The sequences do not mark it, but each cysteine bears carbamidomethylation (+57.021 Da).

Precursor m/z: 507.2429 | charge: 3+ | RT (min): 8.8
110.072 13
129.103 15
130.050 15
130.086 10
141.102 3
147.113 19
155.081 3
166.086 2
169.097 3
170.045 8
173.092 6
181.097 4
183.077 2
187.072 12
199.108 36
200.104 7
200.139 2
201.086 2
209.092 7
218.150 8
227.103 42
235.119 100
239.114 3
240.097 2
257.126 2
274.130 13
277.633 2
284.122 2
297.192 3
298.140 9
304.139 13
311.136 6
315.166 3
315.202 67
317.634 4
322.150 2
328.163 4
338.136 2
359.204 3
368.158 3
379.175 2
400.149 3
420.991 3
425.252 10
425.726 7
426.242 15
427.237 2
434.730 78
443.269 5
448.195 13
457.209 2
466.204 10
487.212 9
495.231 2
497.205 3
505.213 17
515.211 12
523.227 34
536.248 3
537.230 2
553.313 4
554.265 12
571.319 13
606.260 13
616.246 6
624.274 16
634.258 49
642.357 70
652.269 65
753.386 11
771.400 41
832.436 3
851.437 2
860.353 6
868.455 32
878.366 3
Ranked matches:
* HPSGSGEPEAQQPAK [99%]
PTMs: none; Calculated mass: 1518.7063 Da; Explained intensity: 85%; Bonds covered: 12 of 14; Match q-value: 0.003; Precursor neutral mass: 1518.707 Da; Specificity: one end was not made by the enzyme
Annotation: 110.072 (imm(H)) | 129.103 (y1-H2O) | 130.086 (y1-NH3) | 141.102 (internal-PA-CO) | 147.113 (y1) | 169.097 (internal-PA) | 173.092 (internal-EA-CO) | 183.077 (internal-EA-H2O) | 187.072 (internal-GE) | 199.108 (internal-EP-CO) | 200.104 (internal-AQ) | 200.139 (y2-H2O) | 201.086 (internal-EA) | 209.092 (internal-EP-H2O) | 218.150 (y2) | 227.103 (internal-EP) | 235.119 (b2) | 257.126 (internal-QQ) | 284.122 (internal-GEP) | 297.192 (y3-H2O) | 298.140 (internal-PEA) | 304.139 (b3-H2O) | 315.202 (y3) | 317.634 (b7-H2O++) | 322.150 (b3) | 328.163 (internal-AQQ) | 379.175 (b4) | 425.252 (y4-H2O) | 425.726 (y8-H2O++) | 434.730 (y8++) | 448.195 (b5-H2O) | 466.204 (b5) | 495.231 (a6) | 505.213 (b6-H2O) | 515.211 (internal-PSGSGE) | 523.227 (b6) | 571.319 (y5) | 624.274 (a7) | 634.258 (b7-H2O) | 642.357 (y6) | 652.269 (b7) | 753.386 (y7-H2O) | 771.400 (y7) | 860.353 (b9-H2O) | 868.455 (y8) | 878.366 (b9)

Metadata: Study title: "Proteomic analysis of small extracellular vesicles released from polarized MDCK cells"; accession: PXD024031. Sample source (organism): Canis lupus familiaris. Experimental condition: strain: MDCK; material: small extracellular vesicles (100,000 g pellet) from conditioned medium; medium: culture medium without fetal bovine serum. The protease here was trypsin. Instrument of acquisition: Q Exactive.